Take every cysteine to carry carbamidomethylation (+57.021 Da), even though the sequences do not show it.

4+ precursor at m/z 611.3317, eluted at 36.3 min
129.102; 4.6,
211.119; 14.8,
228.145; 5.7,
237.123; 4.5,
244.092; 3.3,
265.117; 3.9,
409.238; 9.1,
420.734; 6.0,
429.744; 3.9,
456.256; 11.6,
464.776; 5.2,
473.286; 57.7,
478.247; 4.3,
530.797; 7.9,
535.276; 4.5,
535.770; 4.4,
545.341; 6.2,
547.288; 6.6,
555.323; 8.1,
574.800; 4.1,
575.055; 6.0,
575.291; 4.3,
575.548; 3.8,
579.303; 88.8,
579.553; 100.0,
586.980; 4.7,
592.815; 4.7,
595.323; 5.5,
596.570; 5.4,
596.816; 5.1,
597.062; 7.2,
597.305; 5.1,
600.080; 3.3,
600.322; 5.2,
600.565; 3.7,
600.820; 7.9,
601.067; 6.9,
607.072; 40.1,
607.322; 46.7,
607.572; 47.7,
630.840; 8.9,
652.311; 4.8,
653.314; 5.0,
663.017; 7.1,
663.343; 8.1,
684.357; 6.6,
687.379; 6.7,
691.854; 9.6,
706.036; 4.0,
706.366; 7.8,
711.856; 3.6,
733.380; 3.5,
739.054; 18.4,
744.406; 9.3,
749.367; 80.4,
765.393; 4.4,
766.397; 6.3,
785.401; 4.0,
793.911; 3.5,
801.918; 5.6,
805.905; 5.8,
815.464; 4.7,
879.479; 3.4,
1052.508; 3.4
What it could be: {"ARVEVERDNLAEDIMRLREK": 0.99}
Elemental formula: C101H176N34O34S; Precursor error: +6.9 ppm; Intensity explained: 57%; Backbone bonds with an ion: 14 of 19; Source protein: Vimentin (VIM, P08670); Position in protein: 169-188; Protein's organism: Homo sapiens; Observed mass: 2441.298 Da; Order not fixed by the main ion series: A1-R2, M15-R16, L17-K20
What each peak is:
129.102; 4.6 y1-H2O,
211.119; 14.8 b2-NH3,
228.145; 5.7 b2,
237.123; 4.5 unknown,
244.092; 3.3 unknown,
265.117; 3.9 unknown,
409.238; 9.1 unknown,
420.734; 6.0 b7++,
429.744; 3.9 unknown,
456.256; 11.6 b4,
464.776; 5.2 y7-NH3++,
473.286; 57.7 y7++,
478.247; 4.3 b8++,
530.797; 7.9 y8++,
535.276; 4.5 b9++,
535.770; 4.4 unknown,
545.341; 6.2 y4,
547.288; 6.6 unknown,
555.323; 8.1 b5,
574.800; 4.1 unknown,
575.055; 6.0 unknown,
575.291; 4.3 unknown,
575.548; 3.8 unknown,
579.303; 88.8 unknown,
579.553; 100.0 unknown,
586.980; 4.7 y14+++,
592.815; 4.7 unknown,
595.323; 5.5 y9++,
596.570; 5.4 unknown,
596.816; 5.1 unknown,
597.062; 7.2 unknown,
597.305; 5.1 unknown,
600.080; 3.3 unknown,
600.322; 5.2 unknown,
600.565; 3.7 unknown,
600.820; 7.9 unknown,
601.067; 6.9 unknown,
607.072; 40.1 precursor-NH3++++,
607.322; 46.7 precursor-NH3++++ isotope,
607.572; 47.7 precursor-NH3++++ 2nd isotope,
630.840; 8.9 y10++,
652.311; 4.8 unknown,
653.314; 5.0 unknown,
663.017; 7.1 y16+++,
663.343; 8.1 unknown,
684.357; 6.6 b6,
687.379; 6.7 y11++,
691.854; 9.6 b12++,
706.036; 4.0 y17+++,
706.366; 7.8 y17+++ isotope,
711.856; 3.6 unknown,
733.380; 3.5 unknown,
739.054; 18.4 y18+++,
744.406; 9.3 y12++,
749.367; 80.4 b13++,
765.393; 4.4 unknown,
766.397; 6.3 unknown,
785.401; 4.0 unknown,
793.911; 3.5 unknown,
801.918; 5.6 y13++,
805.905; 5.8 b14++,
815.464; 4.7 y6-NH3,
879.479; 3.4 unknown,
1052.508; 3.4 b9-NH3

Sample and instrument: Species of origin: Homo sapiens. The digest was prepared with trypsin. Note that fragmentation was by HCD.